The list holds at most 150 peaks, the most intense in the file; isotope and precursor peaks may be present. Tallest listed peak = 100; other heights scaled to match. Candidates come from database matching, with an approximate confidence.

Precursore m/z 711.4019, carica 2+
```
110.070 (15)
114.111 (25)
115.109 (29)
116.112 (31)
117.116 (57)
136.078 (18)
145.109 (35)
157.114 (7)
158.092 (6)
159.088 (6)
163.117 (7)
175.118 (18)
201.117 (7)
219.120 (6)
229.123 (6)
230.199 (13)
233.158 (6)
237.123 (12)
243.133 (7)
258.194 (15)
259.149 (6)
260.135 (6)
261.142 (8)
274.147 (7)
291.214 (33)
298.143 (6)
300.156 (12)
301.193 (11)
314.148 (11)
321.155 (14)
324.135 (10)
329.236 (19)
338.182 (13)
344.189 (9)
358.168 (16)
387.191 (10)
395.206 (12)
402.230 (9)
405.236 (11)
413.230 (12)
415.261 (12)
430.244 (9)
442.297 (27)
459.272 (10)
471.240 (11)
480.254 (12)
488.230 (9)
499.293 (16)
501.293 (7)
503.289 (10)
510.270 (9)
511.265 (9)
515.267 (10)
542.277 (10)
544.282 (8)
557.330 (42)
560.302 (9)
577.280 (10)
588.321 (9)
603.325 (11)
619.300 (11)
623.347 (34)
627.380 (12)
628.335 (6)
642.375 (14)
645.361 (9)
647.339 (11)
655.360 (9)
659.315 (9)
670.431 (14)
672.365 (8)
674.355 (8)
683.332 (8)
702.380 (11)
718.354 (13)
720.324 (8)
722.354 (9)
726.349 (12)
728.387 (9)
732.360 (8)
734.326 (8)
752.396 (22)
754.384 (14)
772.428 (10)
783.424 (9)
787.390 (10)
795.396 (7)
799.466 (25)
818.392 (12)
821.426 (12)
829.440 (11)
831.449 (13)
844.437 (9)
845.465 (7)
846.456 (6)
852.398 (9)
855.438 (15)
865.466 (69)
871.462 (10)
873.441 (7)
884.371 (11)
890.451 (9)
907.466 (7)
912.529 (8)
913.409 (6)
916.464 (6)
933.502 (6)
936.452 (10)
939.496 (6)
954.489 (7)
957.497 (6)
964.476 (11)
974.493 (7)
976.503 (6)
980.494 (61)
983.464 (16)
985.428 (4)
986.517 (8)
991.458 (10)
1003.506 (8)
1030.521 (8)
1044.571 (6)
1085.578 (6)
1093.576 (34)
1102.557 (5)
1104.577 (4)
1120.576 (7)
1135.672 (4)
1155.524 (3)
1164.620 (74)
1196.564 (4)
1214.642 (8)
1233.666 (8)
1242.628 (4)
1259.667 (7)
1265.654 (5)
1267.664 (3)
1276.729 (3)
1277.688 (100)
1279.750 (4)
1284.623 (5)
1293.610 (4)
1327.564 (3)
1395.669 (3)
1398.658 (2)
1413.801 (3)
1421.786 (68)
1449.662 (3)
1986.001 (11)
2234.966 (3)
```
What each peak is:
- 175.118: y_1+
- 338.182: y_2+
- 510.270: y_4+
- 623.347: y_5+
- 752.396: y_6+
- 865.466: y_7+
- 980.494: y_8+
- 1093.576: y_9+
- 1164.620: y_10+
- 258.194: b_1+
- 329.236: b_2+
- 557.330: b_4+
- 670.431: b_5+
- 799.466: b_6+
- 158.092: y_1-NH3+
- 321.155: y_2-NH3+
- 230.199: a_1+
- 300.156: int ALD
- 136.078: immonium Y
- 145.109: whole tag
- 114.111: reporter ion
- 115.109: reporter ion
- 116.112: reporter ion
- 117.116: reporter ion
Call: [iTRAQ4plex]-LALDLEIATYR [85%] or [iTRAQ4plex]-LALDIEIATYR [10%]
Mass alone cannot separate the I and L versions.
Modified residues: an iTRAQ 4-plex tag on the N-terminus
Elemental formula: C62[13C]3H108N15[15N]O19
Precursor mass error: -10.9 ppm
Share of listed intensity explained: 36%
Cleavages seen: 9 of 10
From protein: Keratin, type II cytoskeletal 1 (KRT1, P04264)
Stretches of unproven order: A8-T9

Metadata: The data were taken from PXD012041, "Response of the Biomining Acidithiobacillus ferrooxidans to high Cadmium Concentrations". The sample material stems from Acidithiobacillus ferrooxidans ATCC 53993. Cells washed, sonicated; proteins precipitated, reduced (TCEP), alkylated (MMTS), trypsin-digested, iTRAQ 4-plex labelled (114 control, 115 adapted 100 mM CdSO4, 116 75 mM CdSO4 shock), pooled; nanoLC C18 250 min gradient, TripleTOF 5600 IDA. Recorded for this sample: strain: ATCC 53993; material: cells; itraq mix: control (114), adapted to 100 mM CdSO4 (115), 60 min shock in 75 mM CdSO4 (116). Proteins were proteolysed with trypsin. Data acquired on TripleTOF 5600.